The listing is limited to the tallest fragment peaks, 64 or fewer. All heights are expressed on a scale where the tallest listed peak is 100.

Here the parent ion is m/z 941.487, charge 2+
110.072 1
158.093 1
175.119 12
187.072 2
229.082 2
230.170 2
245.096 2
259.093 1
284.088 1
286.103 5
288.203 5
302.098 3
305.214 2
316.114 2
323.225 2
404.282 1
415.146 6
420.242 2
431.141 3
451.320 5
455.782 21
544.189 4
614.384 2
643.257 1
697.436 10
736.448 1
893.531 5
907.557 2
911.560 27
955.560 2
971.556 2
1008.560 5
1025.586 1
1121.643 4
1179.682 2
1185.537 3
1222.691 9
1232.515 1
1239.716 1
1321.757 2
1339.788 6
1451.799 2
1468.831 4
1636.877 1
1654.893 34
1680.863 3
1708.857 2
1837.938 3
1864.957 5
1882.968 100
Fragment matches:
- y1 +R, 175.119
- y2 +L, 288.203
- y6, 697.436
- y8^2+ +GR, 455.782
- y9 +D, 1025.586
- y11 +TL, 1239.716
- b2 +[+42.0106]-AD, 229.082
- b3 +G, 286.103
- b4 +E, 415.146
- b5 +E, 544.189
- b6 +V, 643.257
- b11, 1185.537
- y1-17, 158.093
- y8-17, 893.531
- y9-17, 1008.560
- y10-17, 1121.643
- y11-17, 1222.691
- y12-17, 1321.757
- y15-17, 1636.877
- int(DGE-18), 284.088
- int(DGE), 302.098
- int(GEE), 316.114
- int(DGEE), 431.141
Peptide call: [+42.0106]-ADGEEVTLDGRPLQALR
How sure: 0.99
Mods: acetylation on the N-terminus; Elemental formula: C79H132N24O29; Monoisotopic mass: 1880.9592 Da; Share of listed intensity explained: 33%; Organism: Python bivittatus; Neutral mass: 1880.959 Da; Order not fixed by the main ion series: A1-D2, T7-L8, G10-R11, P12-A15

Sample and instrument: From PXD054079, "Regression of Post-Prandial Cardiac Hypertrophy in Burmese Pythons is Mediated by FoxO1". Sample organism: Python bivittatus. Conditions of this sample: material: heart ventricle tissue; mixed: pooled feeding timepoints (TMT multiplex). Digest: trypsin. Recorded on Q Exactive HF-X. Fragments with a clear isotope pattern were recalculated as singly charged ions.